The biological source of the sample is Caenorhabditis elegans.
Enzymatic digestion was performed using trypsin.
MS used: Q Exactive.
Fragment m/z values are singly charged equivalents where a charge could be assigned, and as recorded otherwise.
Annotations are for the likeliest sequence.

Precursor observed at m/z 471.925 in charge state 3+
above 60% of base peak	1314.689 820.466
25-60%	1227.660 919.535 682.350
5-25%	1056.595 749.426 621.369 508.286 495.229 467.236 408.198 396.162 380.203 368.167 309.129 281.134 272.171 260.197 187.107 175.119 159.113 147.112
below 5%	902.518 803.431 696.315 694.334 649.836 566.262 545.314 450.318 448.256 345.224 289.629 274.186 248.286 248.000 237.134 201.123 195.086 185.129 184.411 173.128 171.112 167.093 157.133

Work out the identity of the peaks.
{"175.12": "y1 +R", "274.19": "y2 +V", "345.22": "y3 +A", "508.29": "y4 +Y", "621.37": "y5 +I", "749.43": "y6 +Q", "820.47": "y7 +A", "919.54": "y8 +V", "1056.60": "y9 +H", "1227.66": "y12 +GGG", "1314.69": "y13 +S", "187.11": "b2 +VS", "495.23": "b6", "803.43": "y7-NH3", "902.52": "y8-NH3", "159.11": "a2", "467.24": "a6", "167.09": "int GH-CO", "171.11": "int VA", "195.09": "int GH", "237.13": "int HV", "309.13": "int GGGH"}

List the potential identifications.
VSGGGHVAQIYAVR
Confidence: secure, 99%
Also possible: none in contention

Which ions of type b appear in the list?
b2 and b6.